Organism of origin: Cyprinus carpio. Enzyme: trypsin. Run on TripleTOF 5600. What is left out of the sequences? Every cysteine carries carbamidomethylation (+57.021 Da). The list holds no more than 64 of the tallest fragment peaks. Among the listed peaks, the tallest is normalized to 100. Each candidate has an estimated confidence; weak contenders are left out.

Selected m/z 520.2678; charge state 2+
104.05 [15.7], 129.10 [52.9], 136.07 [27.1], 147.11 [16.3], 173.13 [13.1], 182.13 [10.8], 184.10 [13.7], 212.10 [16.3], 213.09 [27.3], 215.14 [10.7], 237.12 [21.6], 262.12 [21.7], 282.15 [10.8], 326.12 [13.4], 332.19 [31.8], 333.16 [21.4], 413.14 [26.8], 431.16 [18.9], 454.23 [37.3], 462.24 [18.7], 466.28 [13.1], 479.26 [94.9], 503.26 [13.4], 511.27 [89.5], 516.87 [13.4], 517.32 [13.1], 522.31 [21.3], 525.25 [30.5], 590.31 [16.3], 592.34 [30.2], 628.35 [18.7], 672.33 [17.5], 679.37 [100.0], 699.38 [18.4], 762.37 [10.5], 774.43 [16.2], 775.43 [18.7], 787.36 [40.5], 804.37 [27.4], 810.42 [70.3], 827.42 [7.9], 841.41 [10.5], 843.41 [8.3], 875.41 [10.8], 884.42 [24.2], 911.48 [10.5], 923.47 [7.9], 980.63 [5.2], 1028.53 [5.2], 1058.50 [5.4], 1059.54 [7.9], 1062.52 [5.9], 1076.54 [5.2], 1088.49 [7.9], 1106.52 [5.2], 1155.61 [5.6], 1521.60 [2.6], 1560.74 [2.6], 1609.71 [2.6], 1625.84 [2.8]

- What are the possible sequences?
  QTMSIFNAK
Estimated probability: 0.99

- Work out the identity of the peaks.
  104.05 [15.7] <M immonium>, 129.10 [52.9] <y1-H2O+>, 136.07 [27.1] <n/a>, 147.11 [16.3] <y1+>, 173.13 [13.1] <n/a>, 182.13 [10.8] <n/a>, 184.10 [13.7] <n/a>, 212.10 [16.3] <b2-H2O+>, 213.09 [27.3] <b2-NH3+>, 215.14 [10.7] <n/a>, 237.12 [21.6] <n/a>, 262.12 [21.7] <int. FN>, 282.15 [10.8] <n/a>, 326.12 [13.4] <n/a>, 332.19 [31.8] <y3+>, 333.16 [21.4] <a3+>, 413.14 [26.8] <n/a>, 431.16 [18.9] <b4-NH3+>, 454.23 [37.3] <n/a>, 462.24 [18.7] <n/a>, 466.28 [13.1] <n/a>, 479.26 [94.9] <y4+>, 503.26 [13.4] <n/a>, 511.27 [89.5] <parent-H2O++>, 516.87 [13.4] <n/a>, 517.32 [13.1] <n/a>, 522.31 [21.3] <n/a>, 525.25 [30.5] <n/a>, 590.31 [16.3] <n/a>, 592.34 [30.2] <y5+>, 628.35 [18.7] <n/a>, 672.33 [17.5] <n/a>, 679.37 [100.0] <y6+>, 699.38 [18.4] <n/a>, 762.37 [10.5] <n/a>, 774.43 [16.2] <n/a>, 775.43 [18.7] <n/a>, 787.36 [40.5] <n/a>, 804.37 [27.4] <b7-H2O+>, 810.42 [70.3] <y7+>, 827.42 [7.9] <n/a>, 841.41 [10.5] <n/a>, 843.41 [8.3] <n/a>, 875.41 [10.8] <b8-H2O+>, 884.42 [24.2] <n/a>, 911.48 [10.5] <n/a>, 923.47 [7.9] <n/a>, 980.63 [5.2] <n/a>, 1028.53 [5.2] <n/a>, 1058.50 [5.4] <n/a>, 1059.54 [7.9] <n/a>, 1062.52 [5.9] <n/a>, 1076.54 [5.2] <n/a>, 1088.49 [7.9] <n/a>, 1106.52 [5.2] <n/a>, 1155.61 [5.6] <n/a>, 1521.60 [2.6] <n/a>, 1560.74 [2.6] <n/a>, 1609.71 [2.6] <n/a>, 1625.84 [2.8] <n/a>

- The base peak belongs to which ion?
  The peak at m/z 679.37 belongs to y6+, i.e. the last 6 residues (SIFNAK), charge 1+.

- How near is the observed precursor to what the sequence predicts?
  That is an error of +4.1 ppm, since the calculated m/z is 520.2657.

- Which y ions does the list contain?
  y1, y3, y4, y5, y6 and y7.